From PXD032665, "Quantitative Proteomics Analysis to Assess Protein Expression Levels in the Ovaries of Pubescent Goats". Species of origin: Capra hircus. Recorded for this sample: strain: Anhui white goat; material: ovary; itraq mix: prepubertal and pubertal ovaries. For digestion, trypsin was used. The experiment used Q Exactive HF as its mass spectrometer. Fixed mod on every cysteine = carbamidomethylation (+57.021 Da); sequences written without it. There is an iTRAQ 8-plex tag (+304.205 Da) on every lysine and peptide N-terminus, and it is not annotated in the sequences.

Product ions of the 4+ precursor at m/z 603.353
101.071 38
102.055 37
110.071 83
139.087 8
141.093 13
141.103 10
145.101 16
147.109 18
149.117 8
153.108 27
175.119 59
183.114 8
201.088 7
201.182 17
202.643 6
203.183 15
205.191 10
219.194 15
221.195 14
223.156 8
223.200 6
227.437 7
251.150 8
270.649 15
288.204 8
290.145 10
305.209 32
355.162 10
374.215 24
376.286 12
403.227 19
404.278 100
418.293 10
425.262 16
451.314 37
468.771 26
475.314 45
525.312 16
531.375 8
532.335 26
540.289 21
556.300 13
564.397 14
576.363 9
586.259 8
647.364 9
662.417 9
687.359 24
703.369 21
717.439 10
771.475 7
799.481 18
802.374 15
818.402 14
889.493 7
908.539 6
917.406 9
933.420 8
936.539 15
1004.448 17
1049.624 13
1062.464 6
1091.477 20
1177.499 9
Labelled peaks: 101.071 -> immonium Q, 102.055 -> immonium E, 110.071 -> immonium H, 305.209 -> intact tag, 355.162 -> PEQ internal, 418.293 -> b1, 451.314 -> y1, 468.771 -> b5^2, 525.312 -> b6^2, 531.375 -> b2, 564.397 -> y2, 662.417 -> b3, 771.475 -> a4, 799.481 -> b4, 908.539 -> a5, 936.539 -> b5, 1049.624 -> b6
Match: ILMHHIPEQTTQLLK
Est. probability: 0.99
Chemical formula: C95[13C]14H184N28[15N]2O28S; Calculated monoisotopic mass: 2409.4027 Da; Backbone bonds with an ion: 8 of 14
Probably co-isolated: VQVDEDDFMHIR/3 at m/z 603.30, with 175.119 -> y1, 425.262 -> y3, 532.335 -> b2, 556.300 -> y4, 703.369 -> y5, 933.420 -> y7, 1062.464 -> y8